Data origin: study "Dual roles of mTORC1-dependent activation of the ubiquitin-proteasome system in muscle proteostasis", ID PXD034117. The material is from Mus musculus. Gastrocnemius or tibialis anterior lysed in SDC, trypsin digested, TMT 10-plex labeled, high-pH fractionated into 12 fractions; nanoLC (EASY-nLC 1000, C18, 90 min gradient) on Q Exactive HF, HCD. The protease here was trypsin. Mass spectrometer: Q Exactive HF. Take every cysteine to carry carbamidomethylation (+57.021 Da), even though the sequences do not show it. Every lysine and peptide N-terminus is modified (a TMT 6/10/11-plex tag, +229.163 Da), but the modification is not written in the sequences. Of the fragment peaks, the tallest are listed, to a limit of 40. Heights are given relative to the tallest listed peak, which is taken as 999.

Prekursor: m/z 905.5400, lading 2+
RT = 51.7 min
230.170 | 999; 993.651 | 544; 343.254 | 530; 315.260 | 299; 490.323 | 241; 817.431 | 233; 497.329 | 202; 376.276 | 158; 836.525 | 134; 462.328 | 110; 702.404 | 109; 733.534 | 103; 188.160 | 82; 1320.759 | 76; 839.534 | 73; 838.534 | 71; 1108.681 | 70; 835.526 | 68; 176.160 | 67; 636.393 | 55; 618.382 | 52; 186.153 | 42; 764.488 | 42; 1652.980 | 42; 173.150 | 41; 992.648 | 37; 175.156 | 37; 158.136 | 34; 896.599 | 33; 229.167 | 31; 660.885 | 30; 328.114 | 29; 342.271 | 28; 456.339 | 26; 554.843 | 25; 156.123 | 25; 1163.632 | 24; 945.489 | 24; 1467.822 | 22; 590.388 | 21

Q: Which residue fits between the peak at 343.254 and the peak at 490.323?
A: Observed difference: 147.069. Matching residue: phenylalanine (F). Residue mass: 147.068.

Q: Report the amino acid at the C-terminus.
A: K (lysine).

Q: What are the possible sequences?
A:
1) LFPDDPYKK 99%

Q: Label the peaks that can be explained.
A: cleaved tag (230.17); a1 (315.26); int. PDD (328.11); b1 (343.25); y1 (376.28); a2 (462.33); b2 (490.32); y4 2+ (497.33); y5 2+ (554.84); int. PYK (618.38); y7 2+ (660.89); b4 (702.40); y2 (733.53); b5 (817.43); y3 (896.60); int. PDDPYK (945.49); y4 (993.65); y5 (1108.68); y7 (1320.76); y8 (1467.82)